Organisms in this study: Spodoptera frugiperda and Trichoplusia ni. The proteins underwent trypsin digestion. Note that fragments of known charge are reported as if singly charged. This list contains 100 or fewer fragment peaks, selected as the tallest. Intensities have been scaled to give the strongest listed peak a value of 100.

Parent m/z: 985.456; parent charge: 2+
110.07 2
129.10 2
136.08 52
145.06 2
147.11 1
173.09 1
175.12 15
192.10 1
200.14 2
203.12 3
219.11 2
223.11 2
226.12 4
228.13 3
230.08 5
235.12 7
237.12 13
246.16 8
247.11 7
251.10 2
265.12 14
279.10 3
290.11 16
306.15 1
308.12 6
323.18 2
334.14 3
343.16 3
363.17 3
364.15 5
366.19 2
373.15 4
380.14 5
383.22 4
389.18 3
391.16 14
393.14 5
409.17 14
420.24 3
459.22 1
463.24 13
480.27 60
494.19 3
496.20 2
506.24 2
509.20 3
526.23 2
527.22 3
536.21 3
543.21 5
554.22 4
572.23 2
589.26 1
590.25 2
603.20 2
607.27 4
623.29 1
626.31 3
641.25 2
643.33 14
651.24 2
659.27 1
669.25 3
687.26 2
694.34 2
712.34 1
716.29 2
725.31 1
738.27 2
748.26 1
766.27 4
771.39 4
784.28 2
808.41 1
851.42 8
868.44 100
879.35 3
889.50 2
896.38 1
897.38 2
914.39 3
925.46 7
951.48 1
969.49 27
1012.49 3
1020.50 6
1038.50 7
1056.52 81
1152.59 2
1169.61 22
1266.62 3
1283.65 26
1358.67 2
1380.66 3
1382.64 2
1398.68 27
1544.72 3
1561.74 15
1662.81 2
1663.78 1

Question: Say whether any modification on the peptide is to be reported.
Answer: No, there is none to report.

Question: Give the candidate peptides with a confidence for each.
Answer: GSYTYDNLSTPQYPHAR
ID confidence: 99%

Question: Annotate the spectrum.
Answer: {"y1 +R": 175.12, "y2 +A": 246.16, "y3 +H": 383.22, "y4 +P": 480.27, "y5 +Y": 643.33, "y6 +Q": 771.39, "y7 +P": 868.44, "y8 +T": 969.49, "y9 +S": 1056.52, "y10 +L": 1169.61, "y11 +N": 1283.65, "y12 +D": 1398.68, "y13 +Y": 1561.74, "b2 +GS": 145.06, "b3 +Y": 308.12, "b4 +T": 409.17, "b5 +Y": 572.23, "b6 +D": 687.26, "b8 +NL": 914.39, "y3-NH3": 366.19, "y4-NH3": 463.24, "y5-NH3": 626.31, "y7-NH3": 851.42, "y8-H2O": 951.48, "y10-NH3": 1152.59, "y11-NH3": 1266.62, "y12-H2O": 1380.66, "y13-NH3": 1544.72, "b3-H2O": 290.11, "b4-H2O": 391.16, "b5-H2O": 554.22, "b6-H2O": 669.25, "b7-NH3": 784.28, "b8-H2O": 896.38, "a6": 659.27, "int NL-CO": 200.14, "int SY-CO": 223.11, "int PQ": 226.12, "int NL": 228.13, "int DN": 230.08, "int PH": 235.12, "int YT-CO": 237.12, "int YT-H2O": 247.11, "int SY": 251.10, "int YT": 265.12, "int YD": 279.10, "int DNL": 343.16, "int TYD": 380.14, "int PQY": 389.18, "int YDN": 393.14, "int TYDN": 494.19, "int YTYD": 543.21, "imm(H)": 110.07, "imm(Y)": 136.08}

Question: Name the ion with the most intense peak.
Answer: The ion y7 gives the peak at m/z 868.44; it corresponds to the last 7 residues (PQYPHAR), charge 1+.